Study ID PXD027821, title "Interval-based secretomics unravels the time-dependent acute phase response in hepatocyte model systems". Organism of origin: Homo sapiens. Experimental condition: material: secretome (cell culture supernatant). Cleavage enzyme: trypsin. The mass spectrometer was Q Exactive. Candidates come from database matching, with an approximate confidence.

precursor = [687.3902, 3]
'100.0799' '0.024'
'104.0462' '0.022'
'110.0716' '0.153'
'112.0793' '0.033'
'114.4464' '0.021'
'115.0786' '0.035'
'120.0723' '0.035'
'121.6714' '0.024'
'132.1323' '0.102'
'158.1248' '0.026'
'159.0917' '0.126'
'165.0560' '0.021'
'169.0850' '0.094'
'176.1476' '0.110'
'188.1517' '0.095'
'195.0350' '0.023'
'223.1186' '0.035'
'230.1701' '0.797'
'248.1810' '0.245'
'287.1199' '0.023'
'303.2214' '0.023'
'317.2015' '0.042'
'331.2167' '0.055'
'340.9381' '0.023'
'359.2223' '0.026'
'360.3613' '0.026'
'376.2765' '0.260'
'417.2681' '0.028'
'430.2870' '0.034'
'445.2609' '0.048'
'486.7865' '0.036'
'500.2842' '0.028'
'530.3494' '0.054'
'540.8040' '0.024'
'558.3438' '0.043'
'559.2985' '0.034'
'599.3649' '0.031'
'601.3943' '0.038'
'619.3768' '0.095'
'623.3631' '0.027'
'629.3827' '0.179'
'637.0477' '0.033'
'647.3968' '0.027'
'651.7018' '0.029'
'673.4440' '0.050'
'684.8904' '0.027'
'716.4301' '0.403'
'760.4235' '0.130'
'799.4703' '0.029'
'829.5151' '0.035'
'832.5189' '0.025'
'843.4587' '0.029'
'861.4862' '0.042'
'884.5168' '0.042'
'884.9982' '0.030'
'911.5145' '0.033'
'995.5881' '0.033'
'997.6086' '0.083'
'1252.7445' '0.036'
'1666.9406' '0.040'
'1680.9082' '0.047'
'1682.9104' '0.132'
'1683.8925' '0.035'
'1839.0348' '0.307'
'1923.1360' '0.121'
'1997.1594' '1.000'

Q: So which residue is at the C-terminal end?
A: Residue: lysine (K).

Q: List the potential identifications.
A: (+229.16)-TNLAMM(+15.99)RPALPGWK(+229.16) 95%

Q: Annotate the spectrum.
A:
ion	m/z
y1	376.2765
y3	619.3768
y4	716.4301
y5	829.5151
y7	997.6086
b1	331.2167
b2	445.2609
b3	558.3438
b4	629.3827
b5	760.4235
b6-CH4SO	843.4587
a1	303.2214
a2	417.2681
a3	530.3494
imm(W)	159.0917
intact tag	230.1701